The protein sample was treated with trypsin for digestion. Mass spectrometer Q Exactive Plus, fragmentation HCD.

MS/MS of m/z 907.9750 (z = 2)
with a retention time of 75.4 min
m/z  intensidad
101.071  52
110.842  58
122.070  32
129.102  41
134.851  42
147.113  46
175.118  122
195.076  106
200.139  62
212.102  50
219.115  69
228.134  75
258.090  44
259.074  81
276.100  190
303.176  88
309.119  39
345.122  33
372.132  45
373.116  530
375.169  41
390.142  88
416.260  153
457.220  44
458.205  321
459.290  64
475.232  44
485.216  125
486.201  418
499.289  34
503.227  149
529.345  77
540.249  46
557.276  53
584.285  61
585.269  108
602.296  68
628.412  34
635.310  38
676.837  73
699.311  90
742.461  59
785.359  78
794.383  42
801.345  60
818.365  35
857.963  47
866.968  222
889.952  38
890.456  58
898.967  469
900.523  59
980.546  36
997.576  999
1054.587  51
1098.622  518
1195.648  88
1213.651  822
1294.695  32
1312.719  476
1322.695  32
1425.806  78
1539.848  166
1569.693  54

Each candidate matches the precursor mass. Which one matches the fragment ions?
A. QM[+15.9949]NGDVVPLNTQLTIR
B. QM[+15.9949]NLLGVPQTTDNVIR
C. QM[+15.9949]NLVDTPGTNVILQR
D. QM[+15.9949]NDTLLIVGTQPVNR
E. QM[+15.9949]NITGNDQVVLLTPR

Answer: C (QM[+15.9949]NLVDTPGTNVILQR). Matched fragment ions of the b and y series: 5 for A, 7 for B, 19 for C, 5 for D and 7 for E.

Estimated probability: 99%
Fragment ions: {"101.071": "a1", "175.118": "y1", "200.139": "internal-NL-CO", "212.102": "b2-CH4SO", "228.134": "internal-NL", "258.090": "b2-H2O", "259.074": "b2-NH3", "276.100": "b2", "303.176": "y2", "372.132": "b3-H2O", "373.116": "b3-NH3", "375.169": "internal-M[+15.9949]NL", "390.142": "b3", "416.260": "y3", "475.232": "a4", "485.216": "b4-H2O", "486.201": "b4-NH3", "499.289": "y9(2+)", "503.227": "b4", "529.345": "y4", "584.285": "b5-H2O", "585.269": "b5-NH3", "602.296": "b5", "628.412": "y5", "699.311": "b6-H2O", "742.461": "y6", "801.345": "b7-NH3", "818.365": "b7", "898.967": "parent-H2O(2+)", "900.523": "y8", "980.546": "y9-NH3", "997.576": "y9", "1098.622": "y10", "1195.648": "y11-H2O", "1213.651": "y11", "1312.719": "y12", "1425.806": "y13", "1539.848": "y14"}